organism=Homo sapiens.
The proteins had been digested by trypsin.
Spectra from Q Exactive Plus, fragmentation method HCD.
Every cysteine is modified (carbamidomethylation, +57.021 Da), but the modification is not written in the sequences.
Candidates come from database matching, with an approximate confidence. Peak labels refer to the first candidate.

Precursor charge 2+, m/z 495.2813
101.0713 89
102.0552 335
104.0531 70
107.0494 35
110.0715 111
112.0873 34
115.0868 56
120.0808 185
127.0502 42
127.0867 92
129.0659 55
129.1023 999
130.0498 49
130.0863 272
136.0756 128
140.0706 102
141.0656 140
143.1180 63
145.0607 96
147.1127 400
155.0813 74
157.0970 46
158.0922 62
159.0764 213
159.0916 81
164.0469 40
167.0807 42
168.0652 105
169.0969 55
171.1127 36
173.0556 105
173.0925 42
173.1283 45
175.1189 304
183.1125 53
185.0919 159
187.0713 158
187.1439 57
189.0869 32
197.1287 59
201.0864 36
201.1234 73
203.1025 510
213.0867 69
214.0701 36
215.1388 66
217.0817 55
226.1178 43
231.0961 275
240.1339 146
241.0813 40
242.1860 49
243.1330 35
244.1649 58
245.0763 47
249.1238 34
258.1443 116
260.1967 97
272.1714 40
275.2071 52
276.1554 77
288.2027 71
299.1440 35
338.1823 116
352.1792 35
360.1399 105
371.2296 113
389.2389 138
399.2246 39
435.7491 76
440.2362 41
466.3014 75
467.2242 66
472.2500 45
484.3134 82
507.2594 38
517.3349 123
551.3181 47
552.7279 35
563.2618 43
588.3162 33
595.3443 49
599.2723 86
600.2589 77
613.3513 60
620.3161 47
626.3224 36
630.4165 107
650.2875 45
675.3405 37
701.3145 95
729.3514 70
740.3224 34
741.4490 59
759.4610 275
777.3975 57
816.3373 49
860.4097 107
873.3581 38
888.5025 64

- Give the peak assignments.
  102.0552	E immonium
129.1023	y1-H2O+
130.0863	y1-NH3+
147.1127	y1+
203.1025	a2+
213.0867	b2-H2O+
231.0961	b2+
258.1443	y2-H2O+
276.1554	y2+
360.1399	b3+
371.2296	y3-H2O+
389.2389	y3+
435.7491	y7-H2O++
484.3134	int EIKL
517.3349	y4+
630.4165	y5+
741.4490	y6-H2O+
759.4610	y6+
888.5025	y7+

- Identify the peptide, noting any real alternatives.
  TEEIKLEK, firm, 99%

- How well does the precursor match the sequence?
  Taking 495.2793 as the calculated m/z, the error equals +4.0 ppm.

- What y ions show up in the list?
  y1, y2, y3, y4, y5, y6 and y7.

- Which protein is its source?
  Histone-lysine N-methyltransferase 2C (KMT2C, Q8NEZ4), residues 3715 to 3722.

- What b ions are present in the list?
  b2 and b3.